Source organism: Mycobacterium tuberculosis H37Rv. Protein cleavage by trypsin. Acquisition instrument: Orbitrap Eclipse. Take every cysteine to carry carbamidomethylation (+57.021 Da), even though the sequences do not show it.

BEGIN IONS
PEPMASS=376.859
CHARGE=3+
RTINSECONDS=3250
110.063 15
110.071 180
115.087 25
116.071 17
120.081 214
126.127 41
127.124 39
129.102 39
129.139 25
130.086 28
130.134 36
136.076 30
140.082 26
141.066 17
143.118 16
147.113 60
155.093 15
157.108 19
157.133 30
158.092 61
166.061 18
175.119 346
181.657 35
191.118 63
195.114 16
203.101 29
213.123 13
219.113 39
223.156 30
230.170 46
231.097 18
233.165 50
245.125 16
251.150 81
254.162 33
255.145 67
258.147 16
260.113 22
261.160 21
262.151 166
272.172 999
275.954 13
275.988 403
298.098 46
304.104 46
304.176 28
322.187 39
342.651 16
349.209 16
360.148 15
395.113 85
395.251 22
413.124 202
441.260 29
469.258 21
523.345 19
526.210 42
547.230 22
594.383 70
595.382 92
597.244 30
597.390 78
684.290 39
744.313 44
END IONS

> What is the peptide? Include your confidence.
IFALHCDPR
Estimated probability: 0.98
Also possible: none found

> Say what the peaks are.
175.119 (y1); 272.172 (y2); 547.230 (y4); 684.290 (y5); 342.651 (y5^2+); 261.160 (b2); 157.108 (y1-H2O); 158.092 (y1-NH3); 254.162 (y2-H2O); 255.145 (y2-NH3); 233.165 (a2); 191.118 (internal-FA-CO); 219.113 (internal-FA); 223.156 (internal-LH-CO); 251.150 (internal-LH); 298.098 (internal-HC); 322.187 (internal-ALH); 413.124 (internal-HCD); 469.258 (internal-FALH); 526.210 (internal-LHCD); 110.071 (imm H); 120.081 (imm F)

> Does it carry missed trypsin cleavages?
None present.

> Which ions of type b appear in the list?
b2.

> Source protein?
Possible N-acyl-L-amino acid amidohydrolase AmiA1 (N-acyl-L-amino acid aminohydrolase) (amiA1, L7N663), residues 160 to 168.

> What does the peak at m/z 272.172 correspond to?
The signal at m/z 272.172 is annotated y2: the last 2 residues (PR), charge 1+.